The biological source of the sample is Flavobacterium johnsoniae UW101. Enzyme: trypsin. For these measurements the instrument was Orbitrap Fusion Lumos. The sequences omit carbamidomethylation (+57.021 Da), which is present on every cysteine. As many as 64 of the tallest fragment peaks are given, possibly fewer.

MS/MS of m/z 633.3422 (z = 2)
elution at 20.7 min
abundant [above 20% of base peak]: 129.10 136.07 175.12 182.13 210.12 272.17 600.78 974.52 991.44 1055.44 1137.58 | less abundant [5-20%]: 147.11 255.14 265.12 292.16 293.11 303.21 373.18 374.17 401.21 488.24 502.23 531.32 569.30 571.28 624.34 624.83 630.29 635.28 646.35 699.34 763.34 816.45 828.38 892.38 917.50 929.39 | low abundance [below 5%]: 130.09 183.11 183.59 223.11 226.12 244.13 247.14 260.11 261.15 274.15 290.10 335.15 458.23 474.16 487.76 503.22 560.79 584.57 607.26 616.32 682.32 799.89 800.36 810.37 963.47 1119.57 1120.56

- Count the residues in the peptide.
  Peptide length = 11 residues.

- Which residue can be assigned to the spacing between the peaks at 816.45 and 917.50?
  The separation is 101.05, consistent with threonine (T) at residue mass 101.05.

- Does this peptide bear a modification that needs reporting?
  Negative.

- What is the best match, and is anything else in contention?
  KYGTGIDVEKR, probability 0.99

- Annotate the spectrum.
  136.07 -> Imm-Y; 175.12 -> y1; 274.15 -> b2-H2O; 292.16 -> b2; 303.21 -> y2; 487.76 -> y9++; 531.32 -> y4; 569.30 -> y10++; 624.34 -> precursor-H2O++; 624.83 -> precursor-NH3++; 646.35 -> y5; 816.45 -> y7; 917.50 -> y8; 963.47 -> b9; 974.52 -> y9; 1119.57 -> y10-H2O; 1120.56 -> y10-NH3; 1137.58 -> y10

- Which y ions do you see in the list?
  y1, y2, y4, y5, y7, y8, y9 and y10.

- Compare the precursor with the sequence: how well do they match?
  Against the calculated m/z of 633.3461, the error is -6.1 ppm.

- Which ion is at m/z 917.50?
  The ion y8 accounts for m/z 917.50: the last 8 residues (TGIDVEKR), charge 1+.

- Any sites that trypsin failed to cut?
  Yes, 2; the enzyme did not cut after K1 and K10.